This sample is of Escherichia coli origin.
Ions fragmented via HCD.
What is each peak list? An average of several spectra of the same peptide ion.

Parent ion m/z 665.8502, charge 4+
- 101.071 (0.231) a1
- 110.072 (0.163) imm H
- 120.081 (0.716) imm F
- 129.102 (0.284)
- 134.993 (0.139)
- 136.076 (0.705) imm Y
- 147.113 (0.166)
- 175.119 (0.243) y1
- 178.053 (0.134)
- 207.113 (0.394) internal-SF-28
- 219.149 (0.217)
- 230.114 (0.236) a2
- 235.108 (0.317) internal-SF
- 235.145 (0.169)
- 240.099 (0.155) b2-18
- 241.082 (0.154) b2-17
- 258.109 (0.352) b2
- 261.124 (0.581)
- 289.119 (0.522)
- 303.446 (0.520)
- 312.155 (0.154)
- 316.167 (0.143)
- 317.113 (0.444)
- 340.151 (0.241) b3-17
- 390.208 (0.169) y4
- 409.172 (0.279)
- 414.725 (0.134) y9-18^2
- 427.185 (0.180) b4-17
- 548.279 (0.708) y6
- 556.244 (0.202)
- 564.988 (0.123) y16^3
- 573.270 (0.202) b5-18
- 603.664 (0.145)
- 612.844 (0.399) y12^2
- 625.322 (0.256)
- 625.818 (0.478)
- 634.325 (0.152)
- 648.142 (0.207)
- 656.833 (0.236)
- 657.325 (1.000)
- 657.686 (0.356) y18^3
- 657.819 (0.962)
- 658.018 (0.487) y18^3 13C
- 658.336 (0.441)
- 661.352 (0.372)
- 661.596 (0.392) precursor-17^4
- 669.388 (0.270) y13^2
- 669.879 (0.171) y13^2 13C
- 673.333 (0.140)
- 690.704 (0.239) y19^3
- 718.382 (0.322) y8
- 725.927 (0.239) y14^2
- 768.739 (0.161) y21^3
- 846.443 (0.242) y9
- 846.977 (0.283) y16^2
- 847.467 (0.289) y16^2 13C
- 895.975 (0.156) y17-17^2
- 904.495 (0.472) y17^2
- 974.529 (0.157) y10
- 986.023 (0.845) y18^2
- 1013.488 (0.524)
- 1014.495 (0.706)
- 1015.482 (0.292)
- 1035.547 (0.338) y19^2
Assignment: QEVSFVYDNQLLHLKQGISASGAR
Certainty: 99%
Modifications: none | Explained intensity: 53% | Organism: Escherichia coli | Order not shown by the fragments: Q1-E2, S4-F5, N9-Q10, H13-L14, G17-I18, S19-A20, S21-A23